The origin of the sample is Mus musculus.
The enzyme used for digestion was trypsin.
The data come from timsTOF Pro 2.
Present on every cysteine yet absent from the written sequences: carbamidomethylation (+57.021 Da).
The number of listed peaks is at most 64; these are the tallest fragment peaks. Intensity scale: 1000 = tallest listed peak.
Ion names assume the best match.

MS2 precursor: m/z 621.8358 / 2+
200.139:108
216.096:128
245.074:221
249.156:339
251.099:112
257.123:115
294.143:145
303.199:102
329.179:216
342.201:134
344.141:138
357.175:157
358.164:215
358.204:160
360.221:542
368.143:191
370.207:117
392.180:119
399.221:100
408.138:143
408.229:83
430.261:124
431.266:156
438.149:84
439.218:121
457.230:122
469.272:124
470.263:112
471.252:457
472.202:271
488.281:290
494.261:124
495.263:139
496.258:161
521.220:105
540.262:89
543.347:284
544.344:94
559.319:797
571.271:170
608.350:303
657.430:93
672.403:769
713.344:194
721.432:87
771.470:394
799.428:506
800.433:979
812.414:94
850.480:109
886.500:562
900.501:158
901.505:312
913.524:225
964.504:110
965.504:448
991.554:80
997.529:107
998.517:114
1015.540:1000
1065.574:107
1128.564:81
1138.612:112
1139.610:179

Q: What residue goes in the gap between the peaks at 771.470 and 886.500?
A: The peaks are 115.030 apart, matching aspartate (D) with residue mass 115.027.

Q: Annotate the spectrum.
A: a2 200.139, int ED 245.074, int AQG 257.123, y3 303.199, a3 329.179, int EDV 344.141, b3 357.175, y4 360.221, int IAQG 370.207, int DVIA 399.221, int IEDV 457.230, y5-NH3 471.252, b4 472.202, y5 488.281, y6 559.319, b5 571.271, y7 672.403, y8 771.470, y9 886.500, y10-H2O 997.529, y10-NH3 998.517, y10 1015.540

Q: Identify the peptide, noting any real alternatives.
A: NIEDVIAQGVGK
Est. probability: 0.99
Close rivals: nothing close

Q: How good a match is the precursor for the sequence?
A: The calculated value is m/z 621.8381, and the resulting error is -3.6 ppm.

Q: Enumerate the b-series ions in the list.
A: b3, b4 and b5.

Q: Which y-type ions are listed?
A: y3, y4, y5, y6, y7, y8, y9 and y10.

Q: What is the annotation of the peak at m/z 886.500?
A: m/z 886.500 is labelled y9, which refers to the last 9 residues (DVIAQGVGK), charge 1+.